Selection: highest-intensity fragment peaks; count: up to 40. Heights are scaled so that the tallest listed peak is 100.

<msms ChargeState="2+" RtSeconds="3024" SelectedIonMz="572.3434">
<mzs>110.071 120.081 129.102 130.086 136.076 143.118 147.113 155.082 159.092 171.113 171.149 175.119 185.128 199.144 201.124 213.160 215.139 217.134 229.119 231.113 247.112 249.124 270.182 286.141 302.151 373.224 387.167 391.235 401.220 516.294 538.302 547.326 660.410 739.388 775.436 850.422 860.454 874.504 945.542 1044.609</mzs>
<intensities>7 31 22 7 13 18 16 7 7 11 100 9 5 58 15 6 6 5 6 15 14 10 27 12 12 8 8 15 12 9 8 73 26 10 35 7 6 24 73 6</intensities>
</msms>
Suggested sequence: VVAVDLPGFVK (confidence 0.99)
Modifications: none | Theoretical neutral mass: 1142.6699 Da | Precursor mass error: +2.0 ppm | Explained intensity: 78% | Bonds covered: 7 of 10 | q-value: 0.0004 | Neutral mass: 1142.672 Da | Residues the ladder does not order: P7-V10
Peak identities: F immonium 120.081; y1-H2O 129.102; y1-NH3 130.086; int(VA-CO) 143.118; y1 147.113; int(PG) 155.082; int(VA) 171.113; a2 171.149; b2 199.144; int(DL-CO) 201.124; int(DL) 229.119; b3 270.182; int(AVD) 286.141; int(PGF) 302.151; int(PGFV) 401.220; y5 547.326; y6 660.410; y7 775.436; y8 874.504; y9 945.542; y10 1044.609

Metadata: Conditions of this sample: organism: Dichocoenia stokesii; material: coral nubbin (tissue with skeleton). Digest: trypsin. Spectra from Orbitrap Fusion Lumos.